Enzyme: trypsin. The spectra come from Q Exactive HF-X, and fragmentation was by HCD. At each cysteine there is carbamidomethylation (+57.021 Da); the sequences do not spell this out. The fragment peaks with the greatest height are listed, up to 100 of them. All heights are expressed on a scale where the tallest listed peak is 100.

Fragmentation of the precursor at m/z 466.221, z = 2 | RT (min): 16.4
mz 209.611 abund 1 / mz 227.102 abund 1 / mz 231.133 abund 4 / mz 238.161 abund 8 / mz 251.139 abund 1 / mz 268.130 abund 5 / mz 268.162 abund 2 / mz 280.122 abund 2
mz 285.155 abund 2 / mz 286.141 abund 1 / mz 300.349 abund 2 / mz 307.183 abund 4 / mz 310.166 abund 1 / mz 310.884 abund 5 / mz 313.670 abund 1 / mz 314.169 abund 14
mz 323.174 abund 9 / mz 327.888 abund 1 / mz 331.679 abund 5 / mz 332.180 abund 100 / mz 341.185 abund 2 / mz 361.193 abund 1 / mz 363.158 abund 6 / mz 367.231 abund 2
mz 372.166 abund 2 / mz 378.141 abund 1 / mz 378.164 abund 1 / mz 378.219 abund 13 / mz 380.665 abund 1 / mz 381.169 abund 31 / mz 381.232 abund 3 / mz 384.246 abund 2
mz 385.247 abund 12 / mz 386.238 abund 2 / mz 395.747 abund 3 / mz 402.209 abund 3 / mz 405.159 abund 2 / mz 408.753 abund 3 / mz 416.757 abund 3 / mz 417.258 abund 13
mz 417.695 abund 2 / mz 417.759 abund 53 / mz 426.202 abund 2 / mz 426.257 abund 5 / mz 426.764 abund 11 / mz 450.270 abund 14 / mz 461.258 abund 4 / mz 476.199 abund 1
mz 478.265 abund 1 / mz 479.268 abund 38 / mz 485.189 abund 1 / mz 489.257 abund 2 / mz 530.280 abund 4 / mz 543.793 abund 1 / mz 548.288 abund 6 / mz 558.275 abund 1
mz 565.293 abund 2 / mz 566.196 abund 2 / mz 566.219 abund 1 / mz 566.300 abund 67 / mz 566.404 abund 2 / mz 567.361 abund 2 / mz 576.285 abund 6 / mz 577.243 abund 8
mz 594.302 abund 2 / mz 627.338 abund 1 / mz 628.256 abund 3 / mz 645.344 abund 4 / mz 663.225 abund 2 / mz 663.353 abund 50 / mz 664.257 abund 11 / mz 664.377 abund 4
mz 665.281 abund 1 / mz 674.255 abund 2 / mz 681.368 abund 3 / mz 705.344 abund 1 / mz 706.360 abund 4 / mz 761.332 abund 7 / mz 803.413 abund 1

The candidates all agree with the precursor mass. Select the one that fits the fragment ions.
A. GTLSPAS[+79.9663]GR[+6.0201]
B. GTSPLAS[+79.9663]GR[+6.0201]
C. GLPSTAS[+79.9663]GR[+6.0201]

C
Count of matched b and y ions: 3 for A, 3 for B and 7 for C.

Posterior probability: 99%
Ion assignments: [(332.180, "y7-H3PO4++"), (566.300, "y6-H3PO4"), (663.353, "y7-H3PO4"), (479.268, "y5-H3PO4"), (381.169, "y7++"), (378.219, "y4-H3PO4"), (238.161, "y2"), (577.243, "y5"), (761.332, "y7"), (268.130, "internal PST-H2O"), (307.183, "y3-H3PO4"), (372.166, "y7-H2O++"), (268.162, "b3"), (280.122, "y5-H2O++"), (405.159, "y3"), (476.199, "y4"), (286.141, "internal PST")]